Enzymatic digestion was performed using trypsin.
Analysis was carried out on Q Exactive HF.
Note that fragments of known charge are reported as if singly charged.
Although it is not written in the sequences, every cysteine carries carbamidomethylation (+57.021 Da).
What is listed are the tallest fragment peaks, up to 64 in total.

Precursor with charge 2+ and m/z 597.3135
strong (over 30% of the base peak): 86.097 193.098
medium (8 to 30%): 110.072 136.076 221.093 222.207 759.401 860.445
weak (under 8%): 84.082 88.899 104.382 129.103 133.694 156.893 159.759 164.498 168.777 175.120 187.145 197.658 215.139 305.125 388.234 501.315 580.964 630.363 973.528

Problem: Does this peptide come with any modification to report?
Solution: No modifications to list.

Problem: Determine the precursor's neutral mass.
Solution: A neutral mass of 1192.612 Da follows from (m/z − 1.00728) × 2.

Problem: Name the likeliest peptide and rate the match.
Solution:
1) GYITEELNVR | 0.99

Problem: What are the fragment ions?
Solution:
86.10,Imm-L/I
136.08,Imm-Y
175.12,y1
187.15,int(IT-28)
193.10,a2
215.14,int(IT)
221.09,b2
388.23,y3
501.32,y4
630.36,y5
759.40,y6
860.45,y7
973.53,y8

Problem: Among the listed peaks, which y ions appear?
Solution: y1, y3, y4, y5, y6, y7 and y8.